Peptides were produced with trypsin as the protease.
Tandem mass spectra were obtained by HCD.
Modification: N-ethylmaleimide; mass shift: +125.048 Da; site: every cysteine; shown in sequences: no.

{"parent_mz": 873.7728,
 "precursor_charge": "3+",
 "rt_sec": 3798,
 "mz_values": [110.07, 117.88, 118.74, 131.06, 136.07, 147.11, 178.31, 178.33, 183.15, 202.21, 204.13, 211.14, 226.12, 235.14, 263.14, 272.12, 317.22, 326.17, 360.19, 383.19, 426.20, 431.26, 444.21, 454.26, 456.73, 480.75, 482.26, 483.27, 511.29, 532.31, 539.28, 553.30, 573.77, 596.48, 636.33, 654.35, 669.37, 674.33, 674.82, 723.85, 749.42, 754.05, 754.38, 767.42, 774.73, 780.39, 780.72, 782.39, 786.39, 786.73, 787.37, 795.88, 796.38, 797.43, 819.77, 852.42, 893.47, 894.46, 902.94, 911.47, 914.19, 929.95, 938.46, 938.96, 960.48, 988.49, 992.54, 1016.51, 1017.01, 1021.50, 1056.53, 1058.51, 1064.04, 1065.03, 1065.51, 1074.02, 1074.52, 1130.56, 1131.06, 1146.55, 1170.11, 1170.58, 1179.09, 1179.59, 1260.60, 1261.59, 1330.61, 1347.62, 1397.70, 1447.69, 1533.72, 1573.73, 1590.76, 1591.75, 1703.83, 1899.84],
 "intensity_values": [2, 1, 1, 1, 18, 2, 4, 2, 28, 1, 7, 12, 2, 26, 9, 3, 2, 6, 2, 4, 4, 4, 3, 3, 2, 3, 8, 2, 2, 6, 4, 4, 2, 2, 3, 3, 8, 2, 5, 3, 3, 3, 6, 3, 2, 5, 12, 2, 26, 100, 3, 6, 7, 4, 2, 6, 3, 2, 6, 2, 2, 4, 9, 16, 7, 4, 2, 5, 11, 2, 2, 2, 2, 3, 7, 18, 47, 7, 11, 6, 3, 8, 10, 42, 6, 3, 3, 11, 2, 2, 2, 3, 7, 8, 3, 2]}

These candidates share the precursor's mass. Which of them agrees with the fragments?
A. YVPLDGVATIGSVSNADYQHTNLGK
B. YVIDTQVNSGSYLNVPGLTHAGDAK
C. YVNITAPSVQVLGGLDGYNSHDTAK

A = YVPLDGVATIGSVSNADYQHTNLGK. Compare the matched b and y ions: 27 for A, 5 for B and 5 for C.

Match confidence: 0.99
Peak identities: 147.11 -> y1, 204.13 -> y2, 317.22 -> y3, 431.26 -> y4, 532.31 -> y5, 669.37 -> y6, 797.43 -> y7, 960.48 -> y8, 480.75 -> y8++, 1146.55 -> y10, 573.77 -> y10++, 1260.60 -> y11, 1347.62 -> y12, 723.85 -> y13++, 1533.72 -> y14, 1590.76 -> y15, 795.88 -> y15++, 1703.83 -> y16, 852.42 -> y16++, 902.94 -> y17++, 938.46 -> y18++, 1016.51 -> y20++, 1074.02 -> y21++, 1130.56 -> y22++, 754.05 -> y22+++, 1179.09 -> y23++, 786.39 -> y23+++, 263.14 -> b2, 360.19 -> b3, 780.39 -> y7-NH3, 1330.61 -> y12-NH3, 1573.73 -> y15-NH3, 787.37 -> y15-NH3++, 929.95 -> y18-NH3++, 1065.03 -> y21-H2O++, 1065.51 -> y21-NH3++, 1170.58 -> y23-NH3++, 235.14 -> a2, 272.12 -> int DGV, 326.17 -> int PLD, 383.19 -> int PLDG, 482.26 -> int PLDGV, 553.30 -> int PLDGVA, 110.07 -> imm H, 136.07 -> imm Y, 754.38 -> y22+++ iso1, 796.38 -> y15++ iso1, 938.96 -> y18++ iso1, 1131.06 -> y22++ iso1